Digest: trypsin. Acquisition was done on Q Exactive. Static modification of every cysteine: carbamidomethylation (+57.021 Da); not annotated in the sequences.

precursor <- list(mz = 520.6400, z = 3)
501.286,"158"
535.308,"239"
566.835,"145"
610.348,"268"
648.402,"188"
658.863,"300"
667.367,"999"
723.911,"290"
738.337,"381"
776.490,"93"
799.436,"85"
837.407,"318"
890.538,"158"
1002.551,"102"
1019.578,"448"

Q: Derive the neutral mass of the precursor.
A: 1558.898 Da = 3 × (m/z − 1.00728).

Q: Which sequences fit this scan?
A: LLNSIENKITLSSK (0.99)

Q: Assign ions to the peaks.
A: 501.286 = y9-H2O++, 535.308 = y5+, 566.835 = y10++, 610.348 = y11++, 648.402 = y6+, 658.863 = y12-NH3++, 667.367 = y12++, 723.911 = y13++, 776.490 = y7+, 890.538 = y8+, 1002.551 = y9-NH3+, 1019.578 = y9+

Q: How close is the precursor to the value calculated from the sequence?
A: The error is +3.3 ppm, given a calculated m/z of 520.6383.

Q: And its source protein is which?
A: Probable plastid-lipid-associated protein 9, chloroplastic (PAP9, Q9M2P7), residues 181 to 194 (not unique: other genes encoding it, 2).